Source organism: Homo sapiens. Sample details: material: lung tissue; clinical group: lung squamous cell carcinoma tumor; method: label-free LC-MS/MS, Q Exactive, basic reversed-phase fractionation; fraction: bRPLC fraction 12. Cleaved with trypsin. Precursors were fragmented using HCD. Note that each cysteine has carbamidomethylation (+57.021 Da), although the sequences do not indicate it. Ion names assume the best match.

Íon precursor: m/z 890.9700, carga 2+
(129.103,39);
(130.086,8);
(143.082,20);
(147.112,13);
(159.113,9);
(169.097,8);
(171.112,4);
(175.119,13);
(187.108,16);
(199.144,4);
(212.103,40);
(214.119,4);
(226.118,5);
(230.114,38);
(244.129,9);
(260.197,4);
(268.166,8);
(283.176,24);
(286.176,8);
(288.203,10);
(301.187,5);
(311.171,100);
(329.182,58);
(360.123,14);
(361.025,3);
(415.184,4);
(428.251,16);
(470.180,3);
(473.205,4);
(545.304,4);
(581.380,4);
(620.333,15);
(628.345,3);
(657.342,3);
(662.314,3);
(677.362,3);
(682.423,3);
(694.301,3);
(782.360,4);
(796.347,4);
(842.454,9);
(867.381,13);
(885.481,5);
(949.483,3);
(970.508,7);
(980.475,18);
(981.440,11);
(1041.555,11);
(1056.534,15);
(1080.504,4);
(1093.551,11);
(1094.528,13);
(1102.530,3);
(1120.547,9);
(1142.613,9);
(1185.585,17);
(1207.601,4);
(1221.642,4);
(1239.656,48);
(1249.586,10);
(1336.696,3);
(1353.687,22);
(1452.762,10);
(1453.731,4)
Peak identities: y1 +K 147.112, y2 +L 260.197, y5 +HAL 581.380, y6 +T 682.423, y7 +C 842.454, y8 +Q 970.508, y9 +A 1041.555, y10 +T 1142.613, y11 +P 1239.656, y11^2+ 620.333, y12 +N 1353.687, y12^2+ 677.362, y13 +V 1452.762, b1 +[Carbamyl]-V 143.082, b2 +S 230.114, b3 +V 329.182, b4 +V 428.251, y1-18 129.103, y1-17 130.086, y11-18 1221.642, b2-18 212.103, b3-18 311.171, a3 301.187, int(SV-28) 159.113, int(SV-18) 169.097, int(SV) 187.108, int(VV) 199.144, int(VN) 214.119, int(SVV-18) 268.166, int(SVV) 286.176, int(CTHA) 470.180
Candidates, best first:
1. [Carbamyl]-VSVVNPTAQCTHALLK (high, 99%)
Elemental formula: C76H129N23O24S | Calculated monoisotopic mass: 1779.9302 Da | Precursor mass error: -2.6 ppm | Protein match: Glypican-4 (GPC4, O75487) | Species: Homo sapiens | Neutral mass: 1779.925 Da